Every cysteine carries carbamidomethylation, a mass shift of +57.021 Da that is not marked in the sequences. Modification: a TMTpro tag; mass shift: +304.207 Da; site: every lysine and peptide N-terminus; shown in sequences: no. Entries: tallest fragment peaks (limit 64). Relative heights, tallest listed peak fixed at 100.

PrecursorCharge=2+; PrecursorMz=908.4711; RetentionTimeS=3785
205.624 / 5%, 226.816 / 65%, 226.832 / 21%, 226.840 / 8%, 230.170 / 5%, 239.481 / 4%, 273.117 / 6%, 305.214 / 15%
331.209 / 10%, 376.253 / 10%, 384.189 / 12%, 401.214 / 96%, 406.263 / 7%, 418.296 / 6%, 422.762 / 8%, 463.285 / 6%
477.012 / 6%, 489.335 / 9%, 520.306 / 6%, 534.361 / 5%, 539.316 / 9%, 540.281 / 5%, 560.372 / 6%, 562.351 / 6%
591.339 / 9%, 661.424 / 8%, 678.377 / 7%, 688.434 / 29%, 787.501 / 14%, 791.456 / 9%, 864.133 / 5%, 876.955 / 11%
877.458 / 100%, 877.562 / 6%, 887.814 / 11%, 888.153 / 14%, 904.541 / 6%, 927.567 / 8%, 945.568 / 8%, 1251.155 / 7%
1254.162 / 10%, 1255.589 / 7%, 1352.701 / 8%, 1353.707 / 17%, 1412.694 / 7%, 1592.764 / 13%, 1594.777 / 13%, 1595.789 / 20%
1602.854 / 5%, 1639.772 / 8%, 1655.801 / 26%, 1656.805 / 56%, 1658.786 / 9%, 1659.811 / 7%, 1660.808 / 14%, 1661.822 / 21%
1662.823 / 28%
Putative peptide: TGVVFCQYPEGVR
P(correct): 0.90
Modifications: only the fixed ones | Chemical formula: C75[13C]7H127N19[15N]2O23S | Calculated mass: 1814.9310 Da | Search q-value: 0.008
Annotated peaks: 305.21 = cleaved tag; 331.21 = y3; 406.26 = b1; 463.29 = b2; 534.36 = a3; 540.28 = y5-NH3; 562.35 = b3; 661.42 = b4

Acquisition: Enzymatic digestion was performed using trypsin. The experiment used Orbitrap Fusion Lumos as its mass spectrometer.